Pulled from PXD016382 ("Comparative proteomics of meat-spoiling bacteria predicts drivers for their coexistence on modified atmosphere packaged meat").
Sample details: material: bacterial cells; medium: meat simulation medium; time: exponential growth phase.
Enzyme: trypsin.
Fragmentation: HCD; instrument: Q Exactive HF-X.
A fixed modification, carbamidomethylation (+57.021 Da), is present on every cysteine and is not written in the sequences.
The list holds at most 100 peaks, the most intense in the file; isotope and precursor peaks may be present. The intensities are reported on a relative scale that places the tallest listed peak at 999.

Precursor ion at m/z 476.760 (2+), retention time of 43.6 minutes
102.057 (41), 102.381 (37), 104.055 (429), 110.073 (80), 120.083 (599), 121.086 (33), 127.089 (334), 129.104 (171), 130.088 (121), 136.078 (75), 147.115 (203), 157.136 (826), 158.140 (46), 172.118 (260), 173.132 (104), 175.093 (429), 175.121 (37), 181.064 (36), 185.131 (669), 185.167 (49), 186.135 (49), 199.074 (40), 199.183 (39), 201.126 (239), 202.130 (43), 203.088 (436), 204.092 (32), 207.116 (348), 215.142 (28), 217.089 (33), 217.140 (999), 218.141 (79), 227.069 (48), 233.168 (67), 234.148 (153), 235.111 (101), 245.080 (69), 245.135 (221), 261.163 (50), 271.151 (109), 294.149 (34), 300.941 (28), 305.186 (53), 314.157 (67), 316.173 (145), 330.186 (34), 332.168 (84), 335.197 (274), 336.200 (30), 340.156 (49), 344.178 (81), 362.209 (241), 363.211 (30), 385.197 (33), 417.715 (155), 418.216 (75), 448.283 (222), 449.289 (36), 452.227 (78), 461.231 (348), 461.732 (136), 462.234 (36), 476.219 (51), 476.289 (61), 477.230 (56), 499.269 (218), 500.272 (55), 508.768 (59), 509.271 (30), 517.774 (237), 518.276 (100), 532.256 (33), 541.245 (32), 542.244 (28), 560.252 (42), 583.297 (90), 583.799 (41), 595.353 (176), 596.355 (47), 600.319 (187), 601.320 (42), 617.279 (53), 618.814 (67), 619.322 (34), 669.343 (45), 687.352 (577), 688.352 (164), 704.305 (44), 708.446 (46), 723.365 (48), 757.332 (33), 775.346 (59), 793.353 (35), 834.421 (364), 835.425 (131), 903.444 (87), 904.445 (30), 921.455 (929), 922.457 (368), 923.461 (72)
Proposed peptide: EDLFITSK
Conf.: good, 90%
Modified residues: none
Formula: C43H69N9O15
Monoisotopic mass: 951.4913 Da
Intensity explained: 16%
Cleavages seen: 6 of 7
Organism: Brochothrix thermosphacta
Marked peaks: 102.057 [a1]; 120.083 [F immonium]; 121.086 [F immonium iso1]; 129.104 [y1-H2O]; 130.088 [y1-NH3]; 147.115 [y1]; 227.069 [b2-H2O]; 234.148 [y2]; 245.080 [b2]; 335.197 [y3]; 336.200 [y3 iso1]; 340.156 [b3-H2O]; 448.283 [y4]; 449.289 [y4 iso1]; 595.353 [y5]; 596.355 [y5 iso1]; 708.446 [y6]